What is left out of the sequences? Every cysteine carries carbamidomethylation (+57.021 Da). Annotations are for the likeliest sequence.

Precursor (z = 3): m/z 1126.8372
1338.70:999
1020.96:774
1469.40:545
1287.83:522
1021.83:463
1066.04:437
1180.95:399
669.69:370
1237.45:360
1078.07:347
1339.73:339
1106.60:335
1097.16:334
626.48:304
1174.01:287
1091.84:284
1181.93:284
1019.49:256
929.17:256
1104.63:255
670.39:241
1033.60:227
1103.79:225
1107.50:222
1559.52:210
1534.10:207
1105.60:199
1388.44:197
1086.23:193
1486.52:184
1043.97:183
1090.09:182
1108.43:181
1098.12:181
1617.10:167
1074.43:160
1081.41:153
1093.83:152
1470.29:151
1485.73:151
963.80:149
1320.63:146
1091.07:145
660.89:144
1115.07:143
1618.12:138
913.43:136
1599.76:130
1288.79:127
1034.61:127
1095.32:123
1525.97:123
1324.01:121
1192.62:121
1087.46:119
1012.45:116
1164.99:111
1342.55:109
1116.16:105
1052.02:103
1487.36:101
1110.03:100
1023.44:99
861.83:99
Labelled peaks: none
Putative peptide: unassigned

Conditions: The sample originates from Staphylococcus aureus. Sample conditions: genotype: srtA deletion; treatment: albumin bait; extract: albumin pull-down. Digestion protease: trypsin. The measurements used LTQ Orbitrap Elite as the mass spectrometer and CID for fragmentation. Fragment masses are of low resolution, good to about 0.5 m/z.